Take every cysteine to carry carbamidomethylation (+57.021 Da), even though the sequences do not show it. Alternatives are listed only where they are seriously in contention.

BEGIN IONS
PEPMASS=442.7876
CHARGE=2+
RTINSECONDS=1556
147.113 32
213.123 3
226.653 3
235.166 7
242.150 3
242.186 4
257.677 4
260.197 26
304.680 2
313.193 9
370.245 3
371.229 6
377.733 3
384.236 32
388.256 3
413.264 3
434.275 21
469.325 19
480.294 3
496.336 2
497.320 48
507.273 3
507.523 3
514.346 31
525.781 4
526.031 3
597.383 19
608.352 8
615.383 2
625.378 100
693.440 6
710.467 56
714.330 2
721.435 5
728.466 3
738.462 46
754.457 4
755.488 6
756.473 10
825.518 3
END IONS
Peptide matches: {"RLNIQLK": "99%"}
Theoretical neutral mass: 883.5603 Da | Error: +0.4 ppm | Matched intensity: 82% | Residues the ladder does not order: none
Marked peaks: 147.113 y1+ | 242.150 internal-IQ | 242.186 y2-H2O+ | 260.197 y2+ | 304.680 b5-NH3++ | 313.193 b5++ | 370.245 y3-H2O+ | 371.229 y3-NH3+ | 384.236 b3+ | 388.256 y3+ | 434.275 precursor-NH3++ | 469.325 a4+ | 480.294 b4-NH3+ | 497.320 b4+ | 597.383 a5+ | 608.352 b5-NH3+ | 615.383 y5+ | 625.378 b5+ | 710.467 a6+ | 721.435 b6-NH3+ | 728.466 y6+ | 738.462 b6+

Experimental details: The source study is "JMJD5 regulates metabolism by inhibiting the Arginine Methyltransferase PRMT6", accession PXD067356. Species in the dataset: Homo sapiens and Mus musculus. Conditions of this sample: genotype: JMJD5 catalytically dead mutant. Proteolytic enzyme: trypsin. The measurements used Orbitrap Fusion Lumos as the mass spectrometer and HCD for fragmentation.